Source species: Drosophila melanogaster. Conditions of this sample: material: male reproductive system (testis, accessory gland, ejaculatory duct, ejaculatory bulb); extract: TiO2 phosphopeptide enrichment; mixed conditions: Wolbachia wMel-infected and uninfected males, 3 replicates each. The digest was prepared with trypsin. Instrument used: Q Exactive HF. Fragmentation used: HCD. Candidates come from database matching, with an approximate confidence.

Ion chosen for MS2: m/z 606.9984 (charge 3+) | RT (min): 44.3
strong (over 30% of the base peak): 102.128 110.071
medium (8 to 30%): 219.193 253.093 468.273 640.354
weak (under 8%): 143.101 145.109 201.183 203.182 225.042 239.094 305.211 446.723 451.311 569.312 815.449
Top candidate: [iTRAQ8plex]-YTAHDISFEK[iTRAQ8plex] 0.90
Modifications: an iTRAQ 8-plex tag on the N-terminus and an iTRAQ 8-plex tag on K10
Elemental formula: C69[13C]14H127N19[15N]2O24
Error: -2.2 ppm
Explained intensity: 65%
Backbone bonds with an ion: 4 of 9
Protein: 60S ribosomal protein L27 (RpL27, Q9VBN5)
Species: Drosophila melanogaster
Measured neutral mass: 1817.973 Da
Order not shown by the fragments: T2-A3, H4-D5, I6-E9
Ion assignments:
110.07: Imm-H
253.09: HD internal
305.21: cleaved tag
446.72: b5^2+
451.31: y1
468.27: b1
640.35: b3